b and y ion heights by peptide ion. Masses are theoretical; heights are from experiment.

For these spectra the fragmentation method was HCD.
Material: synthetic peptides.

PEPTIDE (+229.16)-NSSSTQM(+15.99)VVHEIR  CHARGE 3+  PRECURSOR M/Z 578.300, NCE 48
* 175.12   93 = y1
* 277.66   36 = y4(2+)
* 288.20   100 = y2
* 327.19   6 = y5(2+)
* 344.21   54 = b1
* 417.25   37 = y3
* 431.25   67 = b2
* 518.28   88 = b3
* 554.30   67 = y4
* 605.31   72 = b4
* 653.37   47 = y5
* 706.36   34 = b5
* 752.44   25 = y6
* 834.42   35 = b6

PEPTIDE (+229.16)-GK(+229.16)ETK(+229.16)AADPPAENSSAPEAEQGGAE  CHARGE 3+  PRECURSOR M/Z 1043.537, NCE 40
* 148.06   6 = y1
* 219.10   3 = y2
* 333.14   2 = y4
* 461.20   2 = y5
* 616.40   4 = b5(2+)
* 644.45   1 = b2
* 651.92   4 = b6(2+)
* 687.44   5 = b7(2+)
* 744.95   100 = b8(2+)
* 773.49   2 = b3
* 793.48   2 = b9(2+)
* 887.37   1 = y9
* 942.05   1 = b12(2+)
* 999.07   1 = b13(2+)
* 1086.10   1 = b15(2+)
* 1488.90   7 = b8

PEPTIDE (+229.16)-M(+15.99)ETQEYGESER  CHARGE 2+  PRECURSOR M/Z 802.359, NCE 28
* 175.12   100 = y1
* 304.16   8 = y2
* 377.21   15 = b1
* 391.19   61 = y3
* 506.25   6 = b2
* 520.24   3 = y4
* 577.26   17 = y5
* 607.30   5 = b3
* 735.35   10 = b4
* 740.32   73 = y6
* 864.40   33 = b5
* 869.36   16 = y7
* 997.42   33 = y8
* 1027.46   12 = b6
* 1084.48   6 = b7
* 1098.47   53 = y9
* 1213.52   16 = b8
* 1227.51   40 = y10
* 1300.56   5 = b9
* 1429.60   17 = b10

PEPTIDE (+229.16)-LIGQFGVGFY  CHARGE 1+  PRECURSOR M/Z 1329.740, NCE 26
* 343.25   14 = b1
* 456.34   30 = b2
* 513.36   10 = b3
* 542.26   1 = y5
* 641.42   43 = b4
* 689.33   4 = y6
* 788.49   48 = b5
* 817.39   2 = y7
* 845.51   39 = b6
* 874.41   4 = y8
* 944.58   100 = b7
* 987.49   8 = y9
* 1001.60   36 = b8
* 1148.67   61 = b9

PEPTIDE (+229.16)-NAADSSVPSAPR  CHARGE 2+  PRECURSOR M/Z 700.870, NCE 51
* 175.12   57 = y1
* 272.17   43 = y2
* 343.21   13 = y3
* 344.21   85 = b1
* 415.25   58 = b2
* 430.24   4 = y4
* 486.29   34 = b3
* 527.29   33 = y5
* 601.31   100 = b4
* 626.36   6 = y6
* 688.35   46 = b5
* 713.39   5 = y7
* 775.38   44 = b6
* 800.43   28 = y8
* 874.45   6 = b7
* 915.45   1 = y9
* 986.49   3 = y10

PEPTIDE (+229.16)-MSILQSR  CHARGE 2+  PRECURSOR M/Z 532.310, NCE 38
* 175.12   60 = y1
* 262.15   11 = y2
* 361.21   27 = b1
* 390.21   6 = y3
* 448.24   51 = b2
* 503.29   13 = y4
* 561.33   100 = b3
* 616.38   10 = y5
* 674.41   66 = b4
* 703.41   41 = y6
* 802.47   26 = b5

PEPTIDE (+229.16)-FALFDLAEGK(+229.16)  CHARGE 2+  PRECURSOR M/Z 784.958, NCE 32
* 376.28   15 = y1
* 377.24   56 = b1
* 433.30   72 = y2
* 448.28   67 = b2
* 561.36   63 = b3
* 562.34   47 = y3
* 633.38   43 = y4
* 708.43   29 = b4
* 746.46   87 = y5
* 823.46   100 = b5
* 861.49   39 = y6
* 936.54   24 = b6
* 1007.58   21 = b7
* 1008.56   53 = y7
* 1121.64   25 = y8
* 1136.62   24 = b8
* 1192.68   28 = y9

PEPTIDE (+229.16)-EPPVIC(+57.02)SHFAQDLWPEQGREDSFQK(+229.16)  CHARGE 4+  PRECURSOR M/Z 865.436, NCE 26
* 575.30   40 = b8(2+)
* 648.83   60 = b9(2+)
* 684.35   40 = b10(2+)
* 748.38   20 = b11(2+)
* 775.39   80 = y11(2+)
* 805.90   60 = b12(2+)
* 862.44   60 = b13(2+)
* 868.43   60 = y12(2+)
* 907.77   20 = b21(3+)
* 924.98   60 = y13(2+)
* 955.48   40 = b14(2+)
* 982.50   40 = y6
* 1034.18   40 = y24(3+)
* 1046.52   40 = y15(2+)
* 1082.04   100 = y16(2+)
* 1155.57   60 = y17(2+)

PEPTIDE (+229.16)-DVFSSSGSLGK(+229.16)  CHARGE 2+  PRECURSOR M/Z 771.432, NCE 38
* 345.20   100 = b1
* 376.28   24 = y1
* 433.30   42 = y2
* 444.27   52 = b2
* 546.38   17 = y3
* 591.33   38 = b3
* 633.41   11 = y4
* 678.37   19 = b4
* 690.43   19 = y5
* 765.40   12 = b5
* 777.47   18 = y6
* 852.43   8 = b6
* 864.50   18 = y7
* 909.45   9 = b7
* 951.53   25 = y8
* 996.48   16 = b8
* 1098.60   22 = y9
* 1109.57   8 = b9
* 1166.59   5 = b10
* 1197.67   11 = y10

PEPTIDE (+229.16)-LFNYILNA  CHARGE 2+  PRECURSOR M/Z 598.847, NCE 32
* 204.10   23 = y2
* 317.18   5 = y3
* 343.25   5 = b1
* 490.32   6 = b2
* 604.37   50 = b3
* 767.43   100 = b4
* 880.51   58 = b5
* 993.60   19 = b6

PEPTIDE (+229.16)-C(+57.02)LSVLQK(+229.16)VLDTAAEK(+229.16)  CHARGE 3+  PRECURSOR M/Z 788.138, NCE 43
* 376.28   67 = y1
* 390.20   96 = b1
* 503.28   41 = b2
* 505.32   28 = y2
* 576.36   34 = y3
* 590.32   100 = b3
* 644.40   42 = b7(2+)
* 647.39   23 = y4
* 689.39   68 = b4
* 693.93   17 = b8(2+)
* 716.94   4 = y9(2+)
* 748.44   54 = y5
* 750.47   8 = b9(2+)
* 780.97   3 = y10(2+)
* 802.47   47 = b5
* 807.99   34 = b10(2+)
* 837.51   5 = y11(2+)
* 858.51   7 = b11(2+)
* 863.47   23 = y6
* 887.05   2 = y12(2+)
* 894.03   4 = b12(2+)
* 929.55   5 = b13(2+)
* 930.53   36 = b6
* 976.55   26 = y7
* 987.11   2 = y14(2+)
* 994.07   2 = b14(2+)
* 1075.62   15 = y8
* 1287.79   3 = b7
* 1432.88   2 = y9
* 1560.94   1 = y10
* 1614.97   2 = b10

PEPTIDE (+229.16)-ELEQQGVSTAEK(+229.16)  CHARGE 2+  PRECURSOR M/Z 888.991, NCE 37
* 359.21   100 = b1
* 376.28   76 = y1
* 472.30   51 = b2
* 505.32   30 = y2
* 576.36   31 = y3
* 601.34   82 = b3
* 677.40   26 = y4
* 729.40   51 = b4
* 764.44   68 = y5
* 857.46   43 = b5
* 863.50   14 = y6
* 914.48   46 = b6
* 920.53   52 = y7
* 1013.55   33 = b7
* 1048.58   20 = y8
* 1100.58   12 = b8
* 1176.64   17 = y9
* 1201.63   6 = b9
* 1272.66   6 = b10
* 1305.68   13 = y10
* 1401.71   10 = b11
* 1418.77   10 = y11

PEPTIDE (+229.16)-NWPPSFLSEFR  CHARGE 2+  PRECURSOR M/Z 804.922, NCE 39
* 175.12   23 = y1
* 322.19   38 = y2
* 344.21   100 = b1
* 530.29   46 = b2
* 538.26   6 = y4
* 627.35   4 = b3
* 798.41   5 = y6
* 811.43   6 = b5
* 885.45   6 = y7
* 958.50   10 = b6
* 982.50   20 = y8
* 1079.55   69 = y9
* 1265.63   17 = y10
* 1434.73   4 = b10